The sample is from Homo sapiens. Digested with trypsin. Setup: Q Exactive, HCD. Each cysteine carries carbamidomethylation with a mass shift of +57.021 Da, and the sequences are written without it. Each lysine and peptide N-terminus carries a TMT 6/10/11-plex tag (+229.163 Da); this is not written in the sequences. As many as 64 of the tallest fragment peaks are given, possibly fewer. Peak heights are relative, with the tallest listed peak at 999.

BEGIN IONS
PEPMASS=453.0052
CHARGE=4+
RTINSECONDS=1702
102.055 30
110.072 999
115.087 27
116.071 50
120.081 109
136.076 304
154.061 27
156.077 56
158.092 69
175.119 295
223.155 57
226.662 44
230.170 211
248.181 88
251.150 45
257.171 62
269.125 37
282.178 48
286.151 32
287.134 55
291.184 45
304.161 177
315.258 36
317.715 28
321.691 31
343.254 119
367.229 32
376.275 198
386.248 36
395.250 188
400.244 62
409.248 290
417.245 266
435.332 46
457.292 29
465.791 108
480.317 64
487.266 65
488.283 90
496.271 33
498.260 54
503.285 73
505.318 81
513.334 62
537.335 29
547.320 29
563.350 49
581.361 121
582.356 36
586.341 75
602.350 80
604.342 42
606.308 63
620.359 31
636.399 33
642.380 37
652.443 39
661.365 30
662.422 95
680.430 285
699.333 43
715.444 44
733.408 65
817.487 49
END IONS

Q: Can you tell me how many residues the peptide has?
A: Length: 13 residues.

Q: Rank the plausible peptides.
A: LHTVHLYNNALER [0.99]

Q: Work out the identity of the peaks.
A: H immonium = 110.072, Y immonium = 136.076, y1 = 175.119, b5++ = 409.248, b4 = 680.430, y3 = 417.245, intact tag = 230.170, y2 = 304.161, b3 = 581.361, b1 = 343.254, b6++ = 465.791, b4-H2O = 662.422, y4 = 488.283, y1-NH3 = 158.092, b2 = 480.317, y10-NH3++ = 606.308, b5-H2O++ = 400.244, int HL-CO = 223.155, y2-NH3 = 287.134, b5 = 817.487, b3-H2O = 563.350, b3-H2O++ = 282.178, b3++ = 291.184, int HL = 251.150, b8++ = 604.342, a1 = 315.258, y2-H2O = 286.151, E immonium = 102.055, b9++ = 661.365, b7++ = 547.320

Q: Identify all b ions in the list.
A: b1, b2, b3, b4, b5, b6, b7, b8 and b9.

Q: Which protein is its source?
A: Podocan (PODN, Q7Z5L7), residues 361 to 373.

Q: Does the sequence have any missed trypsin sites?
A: There are none.